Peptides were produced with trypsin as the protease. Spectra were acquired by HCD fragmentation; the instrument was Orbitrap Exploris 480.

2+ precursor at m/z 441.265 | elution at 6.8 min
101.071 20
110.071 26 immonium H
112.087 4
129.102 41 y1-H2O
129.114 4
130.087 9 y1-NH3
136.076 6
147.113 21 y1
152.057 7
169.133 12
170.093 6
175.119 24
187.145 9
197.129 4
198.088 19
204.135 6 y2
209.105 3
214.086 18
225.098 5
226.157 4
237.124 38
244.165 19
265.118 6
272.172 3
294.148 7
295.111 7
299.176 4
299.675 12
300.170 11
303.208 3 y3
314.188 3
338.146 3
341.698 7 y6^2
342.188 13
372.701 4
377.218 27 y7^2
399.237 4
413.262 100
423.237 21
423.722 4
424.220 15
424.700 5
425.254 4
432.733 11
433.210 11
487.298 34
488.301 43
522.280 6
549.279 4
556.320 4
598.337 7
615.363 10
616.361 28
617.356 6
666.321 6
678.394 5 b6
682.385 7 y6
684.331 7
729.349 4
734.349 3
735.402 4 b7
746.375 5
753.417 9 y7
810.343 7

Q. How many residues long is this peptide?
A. 8 residues long.

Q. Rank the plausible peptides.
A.
#1 KAHELVGK 0.99

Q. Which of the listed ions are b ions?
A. b6 and b7.

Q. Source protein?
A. Argininosuccinate lyase (argH, B2UQD9), residues 383 to 390.

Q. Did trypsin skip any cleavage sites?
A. 1 (after K1).

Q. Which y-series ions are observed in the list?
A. y1, y2, y3, y6 and y7.